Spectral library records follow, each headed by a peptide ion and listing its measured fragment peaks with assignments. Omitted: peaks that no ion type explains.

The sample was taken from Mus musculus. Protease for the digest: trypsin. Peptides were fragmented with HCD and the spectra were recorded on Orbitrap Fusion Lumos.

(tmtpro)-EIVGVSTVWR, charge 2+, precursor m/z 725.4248
158.09	113	y1-NH3
159.09	272	imm. W
175.12	848	y1
305.22	137	intact tag
344.17	481	y2-NH3
361.20	197	y2
406.26	166	a1
434.26	935	b1
443.24	72	y3-NH3
460.27	104	y3
519.35	123	a2
547.34	513	b2
561.31	96	y4
646.41	580	b3
648.35	180	y5
703.43	657	b4
716.42	326	precursor-H2O++
747.42	89	y6
774.51	94	a5
802.50	431	b5
804.44	602	y7
871.52	112	b6-H2O
889.53	184	b6
903.51	598	y8
972.57	354	b7-H2O
990.58	232	b7
1016.59	999	y9
1071.64	260	b8-H2O
1089.65	186	b8
Confidence: confident

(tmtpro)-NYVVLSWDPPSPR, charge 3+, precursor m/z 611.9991
136.08	57	imm. Y
159.09	142	imm. W
173.13	12	internal LS-CO
175.12	22	y1
201.12	21	internal LS
228.63	12	y4++
246.12	33	internal SW-CO
255.15	26	y2-NH3
272.17	26	y2
274.12	26	internal SW
277.16	96	y5++
282.15	21	internal PPS
302.11	17	internal WD
305.21	14	intact tag
359.20	17	y3
389.15	22	internal SWD
419.26	128	b1
456.26	87	y4
535.30	15	y5-H2O
536.28	47	y5-NH3
553.31	999	y5
582.32	407	b2
653.40	54	a3
668.34	18	y6
681.39	389	b3
752.46	18	a4
780.46	268	b4
854.41	16	y7
893.54	46	b5
941.45	59	y8
962.56	45	b6-H2O
980.57	19	b6
1054.53	27	y9
1153.60	20	y10
Confidence: confident

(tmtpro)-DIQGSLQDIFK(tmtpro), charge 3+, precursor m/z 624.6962
101.07	57	imm. Q
120.08	90	imm. F
173.13	25	internal SL-CO
201.12	77	internal SL
242.15	77	internal IQ
244.09	160	internal QD
299.70	24	y2++
305.21	54	intact tag
357.18	122	internal LQD
420.24	224	b1
451.32	513	y1
468.78	26	y5-H2O++
505.33	27	a2
533.33	289	b2
598.39	999	y2
633.39	29	a3
661.39	306	b3
711.47	145	y3
718.41	217	b4
777.44	80	a5
787.43	350	b5-H2O
805.44	482	b5
826.50	190	y4
890.53	46	a6
900.51	77	b6-H2O
918.52	166	b6
937.53	36	y5-NH3
954.56	44	y5
1046.58	32	b7
1144.59	20	b8-NH3
1161.61	177	b8
Confidence: confident

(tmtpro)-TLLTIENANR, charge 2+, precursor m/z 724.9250
112.09	83	imm. R-NH3
158.09	147	y1-NH3
175.12	677	y1
186.09	81	internal NA
215.14	93	internal LT
272.14	299	y2-NH3
289.16	112	y2
305.21	202	intact tag
343.17	76	y3-NH3
360.20	198	y3
378.27	98	a1
406.26	606	b1
457.22	273	y4-NH3
474.24	999	y4
491.35	103	a2
519.35	538	b2
586.26	78	y5-NH3
603.29	202	y5
604.44	96	a3
632.43	622	b3
715.47	348	b4-H2O
715.92	297	precursor-H2O++
716.37	116	y6
733.48	738	b4
817.42	484	y7
828.55	178	b5-H2O
846.56	263	b5
930.50	506	y8
975.61	408	b6
1043.59	610	y9
1089.65	161	b7
1160.69	103	b8
1274.72	88	b9
Confidence: confident